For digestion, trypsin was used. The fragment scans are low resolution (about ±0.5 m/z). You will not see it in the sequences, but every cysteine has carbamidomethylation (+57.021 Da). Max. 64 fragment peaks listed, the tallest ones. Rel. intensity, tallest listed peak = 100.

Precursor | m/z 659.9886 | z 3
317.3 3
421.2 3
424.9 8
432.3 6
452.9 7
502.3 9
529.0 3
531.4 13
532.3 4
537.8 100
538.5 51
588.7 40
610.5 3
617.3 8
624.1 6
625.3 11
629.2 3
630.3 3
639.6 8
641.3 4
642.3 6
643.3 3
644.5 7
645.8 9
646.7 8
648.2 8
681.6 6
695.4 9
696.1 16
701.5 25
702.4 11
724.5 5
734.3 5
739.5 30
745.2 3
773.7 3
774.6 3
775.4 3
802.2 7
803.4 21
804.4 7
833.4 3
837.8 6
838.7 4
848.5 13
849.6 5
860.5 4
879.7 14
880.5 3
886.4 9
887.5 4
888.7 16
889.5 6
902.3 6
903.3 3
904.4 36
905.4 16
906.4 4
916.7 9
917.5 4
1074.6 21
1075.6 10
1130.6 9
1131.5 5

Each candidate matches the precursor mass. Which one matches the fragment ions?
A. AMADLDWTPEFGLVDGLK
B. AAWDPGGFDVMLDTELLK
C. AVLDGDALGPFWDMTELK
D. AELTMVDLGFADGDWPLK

The peptide is AMADLDWTPEFGLVDGLK (A). The b and y ion matches total 17 for A, 5 for B, 2 for C and 3 for D.

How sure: confident
Annotated peaks: 317.3 is y(3) | 432.3 is y(4) | 531.4 is y(5) | 644.5 is y(6) | 701.5 is y(7) | 848.5 is y(8) | 424.9 is y(8)²⁺ | 1074.6 is y(10) | 537.8 is y(10)²⁺ | 588.7 is y(11)²⁺ | 681.6 is y(12)²⁺ | 888.7 is y(16)²⁺ | 502.3 is b(5) | 617.3 is b(6) | 803.4 is b(7) | 904.4 is b(8) | 1130.6 is b(10) | 724.5 is b(13)²⁺ | 916.7 is b(17)²⁺ | 879.7 is y(16)-H2O²⁺ | 886.4 is b(8)-H2O | 532.3 is y(5) iso1 | 702.4 is y(7) iso1 | 804.4 is b(7) iso1 | 849.6 is y(8) iso1 | 887.5 is b(8)-H2O iso1 | 905.4 is b(8) iso1 | 1075.6 is y(10) iso1 | 1131.5 is b(10) iso1